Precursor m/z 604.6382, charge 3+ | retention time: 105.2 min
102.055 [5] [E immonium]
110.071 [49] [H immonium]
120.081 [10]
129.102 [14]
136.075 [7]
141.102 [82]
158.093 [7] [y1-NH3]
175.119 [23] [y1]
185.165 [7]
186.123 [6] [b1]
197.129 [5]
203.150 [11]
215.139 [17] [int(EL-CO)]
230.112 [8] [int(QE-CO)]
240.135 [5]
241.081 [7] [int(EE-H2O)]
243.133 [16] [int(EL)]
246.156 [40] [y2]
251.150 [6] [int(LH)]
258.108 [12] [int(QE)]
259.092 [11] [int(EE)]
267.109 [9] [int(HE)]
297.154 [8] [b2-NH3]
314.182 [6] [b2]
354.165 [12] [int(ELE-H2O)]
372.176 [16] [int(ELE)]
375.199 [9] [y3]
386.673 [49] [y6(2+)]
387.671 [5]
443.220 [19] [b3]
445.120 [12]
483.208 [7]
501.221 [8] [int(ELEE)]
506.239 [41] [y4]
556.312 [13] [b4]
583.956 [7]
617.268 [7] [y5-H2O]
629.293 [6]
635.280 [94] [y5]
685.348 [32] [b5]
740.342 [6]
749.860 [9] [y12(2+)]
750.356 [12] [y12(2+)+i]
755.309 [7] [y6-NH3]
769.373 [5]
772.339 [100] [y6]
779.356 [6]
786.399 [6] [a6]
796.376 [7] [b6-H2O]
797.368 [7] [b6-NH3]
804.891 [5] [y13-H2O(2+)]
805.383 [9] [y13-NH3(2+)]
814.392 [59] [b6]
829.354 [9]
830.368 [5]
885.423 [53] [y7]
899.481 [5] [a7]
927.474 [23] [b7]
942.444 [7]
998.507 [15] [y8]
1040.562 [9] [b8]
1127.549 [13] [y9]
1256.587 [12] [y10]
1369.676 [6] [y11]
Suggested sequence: (+57.02)-KQELEEILHEMEAR (confidence 70%); else K(+57.02)QELEEILHEMEAR (confidence 20%)
From protein: Myosin-11 (MYH11, P35749)
Residues: 917-930
Protein's organism: Homo sapiens

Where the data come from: The material is from Homo sapiens. Experimental condition: material: umbilical artery; treatment: native (not decellularized). Proteins were digested with trypsin. Note that the data were acquired on LTQ with HCD fragmentation.